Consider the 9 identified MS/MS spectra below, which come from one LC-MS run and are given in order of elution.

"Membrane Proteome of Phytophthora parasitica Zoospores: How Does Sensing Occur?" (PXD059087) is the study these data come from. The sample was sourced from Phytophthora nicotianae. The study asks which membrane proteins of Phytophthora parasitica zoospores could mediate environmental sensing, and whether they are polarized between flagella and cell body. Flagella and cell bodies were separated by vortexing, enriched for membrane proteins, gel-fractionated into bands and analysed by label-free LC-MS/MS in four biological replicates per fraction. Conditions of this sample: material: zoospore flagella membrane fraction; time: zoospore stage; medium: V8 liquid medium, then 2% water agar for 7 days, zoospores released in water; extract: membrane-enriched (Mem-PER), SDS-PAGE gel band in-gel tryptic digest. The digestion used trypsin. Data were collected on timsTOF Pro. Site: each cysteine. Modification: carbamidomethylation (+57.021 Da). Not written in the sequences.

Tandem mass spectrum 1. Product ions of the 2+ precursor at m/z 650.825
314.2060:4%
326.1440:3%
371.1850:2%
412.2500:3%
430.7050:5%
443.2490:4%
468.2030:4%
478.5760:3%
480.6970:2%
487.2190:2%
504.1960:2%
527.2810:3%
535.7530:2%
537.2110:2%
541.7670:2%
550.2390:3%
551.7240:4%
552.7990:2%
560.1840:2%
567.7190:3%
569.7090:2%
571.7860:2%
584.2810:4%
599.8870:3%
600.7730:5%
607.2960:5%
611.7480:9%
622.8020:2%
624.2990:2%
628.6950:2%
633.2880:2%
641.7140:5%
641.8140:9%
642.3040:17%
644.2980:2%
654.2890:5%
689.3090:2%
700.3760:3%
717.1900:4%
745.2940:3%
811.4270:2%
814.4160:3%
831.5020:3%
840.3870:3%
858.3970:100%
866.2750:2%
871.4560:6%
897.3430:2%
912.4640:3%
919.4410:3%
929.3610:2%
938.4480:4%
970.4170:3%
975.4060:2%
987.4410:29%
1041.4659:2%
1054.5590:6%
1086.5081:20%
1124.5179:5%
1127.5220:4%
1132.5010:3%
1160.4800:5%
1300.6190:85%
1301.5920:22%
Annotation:
b3: 314.21
b4: 443.25
y5-NH3: 487.22
y6: 633.29
parent-H2O++: 641.81
parent-NH3++: 642.30
y8-H2O: 840.39
y8: 858.40
y9-NH3: 970.42
y9: 987.44
y10: 1086.51
Peptide call: TLVEPQENADGK
Confidence: fairly high

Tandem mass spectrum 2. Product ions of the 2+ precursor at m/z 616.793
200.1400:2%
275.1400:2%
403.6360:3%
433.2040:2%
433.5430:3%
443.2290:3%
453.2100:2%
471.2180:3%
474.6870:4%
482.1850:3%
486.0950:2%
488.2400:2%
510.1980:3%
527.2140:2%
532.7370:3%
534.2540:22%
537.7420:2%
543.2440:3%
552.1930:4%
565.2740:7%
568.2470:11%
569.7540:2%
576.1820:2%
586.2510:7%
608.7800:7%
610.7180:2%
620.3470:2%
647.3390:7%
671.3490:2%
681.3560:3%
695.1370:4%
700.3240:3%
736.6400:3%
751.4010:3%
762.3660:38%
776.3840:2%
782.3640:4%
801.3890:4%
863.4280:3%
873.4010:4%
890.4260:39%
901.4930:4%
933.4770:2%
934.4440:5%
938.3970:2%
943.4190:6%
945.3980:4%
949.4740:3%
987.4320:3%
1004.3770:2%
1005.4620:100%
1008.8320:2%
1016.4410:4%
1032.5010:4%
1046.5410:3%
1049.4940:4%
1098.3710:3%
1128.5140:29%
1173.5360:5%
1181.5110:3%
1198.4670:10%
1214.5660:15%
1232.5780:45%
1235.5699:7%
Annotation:
a2: 200.14
y3: 433.20
a4: 443.23
b4-H2O: 453.21
b4: 471.22
y4: 534.25
b5: 586.25
y5: 647.34
y6: 762.37
b7-H2O: 782.36
y7-NH3: 873.40
y7: 890.43
y8-H2O: 987.43
y8: 1005.46
parent: 1232.58
Peptide call: NLDQDITEER
Confidence: high

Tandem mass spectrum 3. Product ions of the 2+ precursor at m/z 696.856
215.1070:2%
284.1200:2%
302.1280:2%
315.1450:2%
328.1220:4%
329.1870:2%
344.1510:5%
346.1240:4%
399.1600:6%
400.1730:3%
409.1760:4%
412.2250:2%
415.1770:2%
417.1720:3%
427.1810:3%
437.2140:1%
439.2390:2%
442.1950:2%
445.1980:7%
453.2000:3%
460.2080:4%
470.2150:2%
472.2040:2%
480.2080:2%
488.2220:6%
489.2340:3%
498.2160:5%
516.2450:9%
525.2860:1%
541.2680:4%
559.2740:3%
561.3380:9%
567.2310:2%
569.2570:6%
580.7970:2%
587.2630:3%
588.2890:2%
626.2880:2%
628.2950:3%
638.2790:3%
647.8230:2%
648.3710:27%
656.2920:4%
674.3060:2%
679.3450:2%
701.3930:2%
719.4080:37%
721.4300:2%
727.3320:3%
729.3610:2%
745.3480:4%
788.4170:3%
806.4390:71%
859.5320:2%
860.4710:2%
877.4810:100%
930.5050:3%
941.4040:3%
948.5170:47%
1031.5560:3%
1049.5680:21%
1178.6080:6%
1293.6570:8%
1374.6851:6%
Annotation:
b2: 215.11
b3: 344.15
int. DET: 346.12
b4-H2O: 427.18
y9++: 439.24
b4: 445.20
b5-H2O: 498.22
y11++: 525.29
a6: 559.27
y5: 561.34
b6-H2O: 569.26
y12-H2O++: 580.80
b6: 587.26
y6: 648.37
b7-H2O: 656.29
b7: 674.31
y7-H2O: 701.39
y7: 719.41
b8-H2O: 727.33
b8: 745.35
y8-H2O: 788.42
y8: 806.44
y9: 877.48
y10-H2O: 930.51
y10: 948.52
y11-H2O: 1031.56
y11: 1049.57
y12: 1178.61
y13: 1293.66
Peptide call: VDETAASASSISVR
Confidence: high

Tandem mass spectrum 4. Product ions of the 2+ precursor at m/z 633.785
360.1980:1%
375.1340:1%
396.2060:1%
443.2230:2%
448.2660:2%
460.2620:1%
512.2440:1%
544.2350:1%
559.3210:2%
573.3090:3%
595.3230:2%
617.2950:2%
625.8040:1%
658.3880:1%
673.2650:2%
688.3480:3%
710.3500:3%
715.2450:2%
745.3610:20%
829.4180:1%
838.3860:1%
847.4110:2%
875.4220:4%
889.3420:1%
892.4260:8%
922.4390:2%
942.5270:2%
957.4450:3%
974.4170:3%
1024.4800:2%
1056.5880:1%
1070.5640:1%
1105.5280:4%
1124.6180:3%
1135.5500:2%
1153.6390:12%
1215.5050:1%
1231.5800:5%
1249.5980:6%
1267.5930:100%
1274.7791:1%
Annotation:
y3: 360.20
b3: 375.13
y9++: 512.24
y5: 573.31
y6: 688.35
y7: 745.36
b8-H2O: 889.34
y8: 892.43
Peptide call: ENMFGDNVNAR
Confidence: high

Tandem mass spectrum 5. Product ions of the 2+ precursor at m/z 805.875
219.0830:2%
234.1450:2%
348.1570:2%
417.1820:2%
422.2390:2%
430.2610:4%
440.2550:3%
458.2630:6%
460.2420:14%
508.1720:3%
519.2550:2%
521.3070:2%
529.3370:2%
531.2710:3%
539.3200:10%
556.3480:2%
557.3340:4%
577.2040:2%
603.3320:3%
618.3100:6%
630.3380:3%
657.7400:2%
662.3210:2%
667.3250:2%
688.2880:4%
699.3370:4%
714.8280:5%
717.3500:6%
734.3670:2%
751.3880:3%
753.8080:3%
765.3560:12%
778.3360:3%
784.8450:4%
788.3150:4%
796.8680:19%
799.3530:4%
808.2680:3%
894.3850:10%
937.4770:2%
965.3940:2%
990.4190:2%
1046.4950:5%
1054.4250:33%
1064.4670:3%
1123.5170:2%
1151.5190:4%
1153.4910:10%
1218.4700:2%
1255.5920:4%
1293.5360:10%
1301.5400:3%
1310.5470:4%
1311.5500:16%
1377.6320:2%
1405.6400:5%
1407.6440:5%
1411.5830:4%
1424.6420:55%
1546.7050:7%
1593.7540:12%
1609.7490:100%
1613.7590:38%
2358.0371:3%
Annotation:
y2: 234.15
b5-H2O: 440.26
b5: 458.26
y4: 460.24
a6: 529.34
b6-H2O: 539.32
b6: 557.33
y6: 618.31
b7-H2O: 699.34
b7: 717.35
y7: 765.36
parent-H2O++: 796.87
y8: 894.39
y9-CH4SO: 990.42
y9: 1054.43
b10: 1064.47
a11: 1123.52
b11: 1151.52
y10: 1153.49
y12-H2O: 1293.54
y12: 1311.55
y13: 1424.64
Peptide call: SVLGTVCEM[Oxidation]ASPESK
Confidence: high

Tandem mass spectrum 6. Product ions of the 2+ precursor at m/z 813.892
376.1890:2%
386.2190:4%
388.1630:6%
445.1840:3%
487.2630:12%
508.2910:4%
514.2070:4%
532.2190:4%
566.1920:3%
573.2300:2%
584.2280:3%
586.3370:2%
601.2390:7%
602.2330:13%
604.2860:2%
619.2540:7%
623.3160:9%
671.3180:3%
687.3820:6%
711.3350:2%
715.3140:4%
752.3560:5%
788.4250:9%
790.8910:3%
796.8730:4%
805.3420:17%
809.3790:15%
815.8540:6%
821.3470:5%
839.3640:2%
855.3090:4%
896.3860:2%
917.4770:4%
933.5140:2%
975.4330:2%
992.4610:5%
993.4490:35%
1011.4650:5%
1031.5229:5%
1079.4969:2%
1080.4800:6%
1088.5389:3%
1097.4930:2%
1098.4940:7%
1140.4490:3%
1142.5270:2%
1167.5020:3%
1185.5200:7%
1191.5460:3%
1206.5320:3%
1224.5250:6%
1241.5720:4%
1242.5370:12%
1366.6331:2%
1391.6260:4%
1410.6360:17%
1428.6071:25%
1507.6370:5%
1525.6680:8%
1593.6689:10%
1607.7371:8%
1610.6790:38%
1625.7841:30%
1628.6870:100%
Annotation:
b3: 376.19
y3: 386.22
y4: 487.26
y5: 586.34
y6: 687.38
y7: 788.43
b7-H2O: 821.35
b7: 839.36
y8: 917.48
y9: 1031.52
y10: 1088.54
b11: 1241.57
y12: 1366.63
Peptide call: FLDYGNETTVTPNR
Confidence: fairly high

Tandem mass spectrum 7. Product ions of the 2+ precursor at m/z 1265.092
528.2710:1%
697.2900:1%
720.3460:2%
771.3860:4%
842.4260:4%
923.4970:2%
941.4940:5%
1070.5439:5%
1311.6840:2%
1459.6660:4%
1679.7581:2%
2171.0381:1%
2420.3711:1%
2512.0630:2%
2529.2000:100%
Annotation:
b5: 528.27
y6: 720.35
b8: 771.39
b9: 842.43
b10-H2O: 923.50
b10: 941.49
b11: 1070.54
y13: 1459.67
parent: 2529.20
Peptide call: EVEAVTAAAVEPQQADAETEEDVK
Confidence: fairly high

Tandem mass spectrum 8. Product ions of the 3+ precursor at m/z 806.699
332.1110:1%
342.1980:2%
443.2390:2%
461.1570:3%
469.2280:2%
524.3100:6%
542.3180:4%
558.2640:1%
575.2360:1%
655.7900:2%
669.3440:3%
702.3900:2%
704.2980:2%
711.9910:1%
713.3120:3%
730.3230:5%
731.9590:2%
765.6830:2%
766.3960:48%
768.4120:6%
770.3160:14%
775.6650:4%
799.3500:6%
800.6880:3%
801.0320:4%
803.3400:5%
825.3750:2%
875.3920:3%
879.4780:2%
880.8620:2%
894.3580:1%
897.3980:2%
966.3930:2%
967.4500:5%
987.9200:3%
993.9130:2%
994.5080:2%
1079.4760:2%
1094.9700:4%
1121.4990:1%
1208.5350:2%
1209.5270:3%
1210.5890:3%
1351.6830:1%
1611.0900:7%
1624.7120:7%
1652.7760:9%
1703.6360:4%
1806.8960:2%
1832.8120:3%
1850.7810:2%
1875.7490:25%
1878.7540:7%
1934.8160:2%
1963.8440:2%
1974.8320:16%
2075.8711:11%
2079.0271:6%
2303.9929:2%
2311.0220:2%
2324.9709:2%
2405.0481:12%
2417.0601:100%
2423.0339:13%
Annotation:
int. TDD: 332.11
int. ETDD: 461.16
y3: 469.23
y5: 669.34
b12-NH3++: 704.30
y6: 766.40
b13++: 770.32
parent-H2O+++: 800.69
parent-NH3+++: 801.03
b7: 803.34
b15++: 875.39
y7: 879.48
b8: 966.39
y8: 994.51
b9: 1079.48
b10: 1208.54
y10: 1210.59
Peptide call: YTAHSNEYLETDDLPSIM[Oxidation]FR
Confidence: fairly high

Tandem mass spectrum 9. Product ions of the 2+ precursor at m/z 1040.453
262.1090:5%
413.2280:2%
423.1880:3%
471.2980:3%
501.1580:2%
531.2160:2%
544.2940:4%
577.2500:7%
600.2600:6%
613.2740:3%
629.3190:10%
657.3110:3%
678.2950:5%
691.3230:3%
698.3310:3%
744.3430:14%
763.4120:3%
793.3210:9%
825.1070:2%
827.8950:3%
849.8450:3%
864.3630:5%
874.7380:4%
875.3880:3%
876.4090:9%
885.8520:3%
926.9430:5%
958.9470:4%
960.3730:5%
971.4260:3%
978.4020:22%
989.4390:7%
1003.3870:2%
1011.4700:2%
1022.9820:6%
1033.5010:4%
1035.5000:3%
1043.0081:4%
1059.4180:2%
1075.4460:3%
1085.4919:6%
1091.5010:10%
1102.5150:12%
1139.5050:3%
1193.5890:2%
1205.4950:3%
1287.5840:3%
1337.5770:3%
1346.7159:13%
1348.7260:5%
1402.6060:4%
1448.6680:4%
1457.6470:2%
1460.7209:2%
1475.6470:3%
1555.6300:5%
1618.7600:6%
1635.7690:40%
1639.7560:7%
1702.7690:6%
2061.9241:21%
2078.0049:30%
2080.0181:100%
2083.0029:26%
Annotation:
y2: 262.11
y5: 577.25
b6: 629.32
y6: 678.30
b7: 744.34
y7: 793.32
y8: 864.36
b8: 875.39
y9-H2O: 960.37
b9-H2O: 971.43
y9: 978.40
b9: 989.44
b10-NH3: 1085.49
y10: 1091.50
b10: 1102.52
b12: 1287.58
b13: 1402.61
Peptide call: ITGEDLDMNINADTTDVDQ
Confidence: high